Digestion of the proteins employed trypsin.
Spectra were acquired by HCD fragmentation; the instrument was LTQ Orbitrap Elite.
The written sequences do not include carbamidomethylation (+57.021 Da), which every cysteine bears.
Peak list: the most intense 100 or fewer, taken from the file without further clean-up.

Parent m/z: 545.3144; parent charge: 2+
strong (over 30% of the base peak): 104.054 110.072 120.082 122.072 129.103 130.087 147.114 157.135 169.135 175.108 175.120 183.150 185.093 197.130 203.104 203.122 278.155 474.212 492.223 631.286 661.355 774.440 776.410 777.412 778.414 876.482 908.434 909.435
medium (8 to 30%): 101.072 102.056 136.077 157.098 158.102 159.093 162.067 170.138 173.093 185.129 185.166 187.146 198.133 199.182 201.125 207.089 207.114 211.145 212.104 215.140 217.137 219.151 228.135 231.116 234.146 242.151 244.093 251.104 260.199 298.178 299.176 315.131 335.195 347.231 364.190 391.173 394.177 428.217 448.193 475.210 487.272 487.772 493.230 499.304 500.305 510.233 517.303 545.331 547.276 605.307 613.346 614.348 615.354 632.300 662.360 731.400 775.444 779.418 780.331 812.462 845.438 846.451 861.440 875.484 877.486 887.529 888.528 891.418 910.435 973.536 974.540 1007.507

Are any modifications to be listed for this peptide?
No.

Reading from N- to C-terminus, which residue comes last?
The residue is lysine (K).

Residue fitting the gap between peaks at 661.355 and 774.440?
Taking the difference yields 113.085, in agreement with leucine or isoleucine (L/I), residue mass 113.084.

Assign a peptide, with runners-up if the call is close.
TTLLANEISK, 99%

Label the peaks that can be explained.
102.056 imm(E), 129.103 y1-H2O, 130.087 y1-NH3, 147.114 y1, 175.108 a2, 185.093 b2-H2O, 203.104 b2, 234.146 y2, 298.178 b3-H2O, 315.131 int. ANE, 347.231 y3, 428.217 int. LANE, 661.355 y6, 662.360 y6+i, 774.440 y7, 775.444 y7+i, 887.529 y8, 888.528 y8+i